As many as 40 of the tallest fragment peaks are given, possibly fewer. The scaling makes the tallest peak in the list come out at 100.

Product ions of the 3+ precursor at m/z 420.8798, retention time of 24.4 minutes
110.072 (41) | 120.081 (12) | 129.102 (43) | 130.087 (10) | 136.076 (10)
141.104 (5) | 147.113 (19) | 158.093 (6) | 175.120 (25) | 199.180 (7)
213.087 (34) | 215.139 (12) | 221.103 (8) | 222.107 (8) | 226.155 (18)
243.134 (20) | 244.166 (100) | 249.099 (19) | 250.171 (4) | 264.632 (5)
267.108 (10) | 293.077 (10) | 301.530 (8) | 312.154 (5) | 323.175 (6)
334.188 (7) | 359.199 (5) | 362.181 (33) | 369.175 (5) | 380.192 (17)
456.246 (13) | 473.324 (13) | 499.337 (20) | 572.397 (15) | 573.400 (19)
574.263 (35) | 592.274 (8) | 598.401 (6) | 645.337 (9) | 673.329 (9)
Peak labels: imm H = 110.072; y1-H2O = 129.102; y1-NH3 = 130.087; y1 = 147.113; internal PD = 213.087; a2 = 215.139; y2-H2O = 226.155; b2 = 243.134; y2 = 244.166; internal PDV = 312.154; b3-H2O = 362.181; b3 = 380.192; y4 = 456.246; b5-H2O = 574.263; b5 = 592.274; b6-H2O = 673.329
First choice: ELHPDVNPDPK
Assignment confidence: 0.99
Elemental formula: C55H85N15O19
Calculated mass: 1259.6146 Da
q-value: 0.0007
From protein: Chaperone protein DnaJ (dnaJ, A0ABY6I510)
Residues: 30-40
Protein's organism: Streptomyces peucetius
Stretches of unproven order: E1-L2, P4-D5, V6-N7, P8-D9

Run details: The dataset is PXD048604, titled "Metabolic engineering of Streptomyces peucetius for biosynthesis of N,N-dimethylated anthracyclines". Derived from Streptomyces peucetius subsp. caesius. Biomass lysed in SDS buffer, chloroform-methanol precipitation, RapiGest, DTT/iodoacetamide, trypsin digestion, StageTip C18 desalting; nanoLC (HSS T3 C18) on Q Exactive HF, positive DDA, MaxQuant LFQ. Cleavage enzyme: trypsin. Run on Q Exactive HF, fragmented with HCD.